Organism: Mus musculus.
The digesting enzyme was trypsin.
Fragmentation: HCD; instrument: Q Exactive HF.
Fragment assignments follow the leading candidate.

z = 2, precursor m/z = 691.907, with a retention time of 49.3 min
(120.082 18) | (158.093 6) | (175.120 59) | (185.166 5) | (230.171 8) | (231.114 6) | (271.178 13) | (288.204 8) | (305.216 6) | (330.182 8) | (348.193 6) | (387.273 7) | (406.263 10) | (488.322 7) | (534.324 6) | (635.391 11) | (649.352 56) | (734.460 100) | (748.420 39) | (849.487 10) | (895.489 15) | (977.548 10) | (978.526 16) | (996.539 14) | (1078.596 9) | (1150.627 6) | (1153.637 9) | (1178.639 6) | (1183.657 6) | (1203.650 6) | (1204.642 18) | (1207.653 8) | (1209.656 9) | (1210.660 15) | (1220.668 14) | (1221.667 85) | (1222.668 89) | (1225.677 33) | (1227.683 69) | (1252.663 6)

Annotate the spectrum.
120.08	Imm-F
158.09	y1-NH3
175.12	y1
271.18	y2-NH3
288.20	y2
305.22	intact tag
330.18	internal-VFT-H2O
348.19	internal-VFT
387.27	y3
406.26	b1
488.32	y4
534.32	b2
635.39	y5
649.35	b3
734.46	y6
748.42	b4
849.49	y7
895.49	b5
977.55	y8
978.53	b6-H2O
996.54	b6

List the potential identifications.
[+304.2071]-TQDVFTVIR 0.99

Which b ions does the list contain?
b1, b2, b3, b4, b5 and b6.

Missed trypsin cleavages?
No missed sites.

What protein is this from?
Glutamyl aminopeptidase (Enpep, P16406), residues 838 to 846.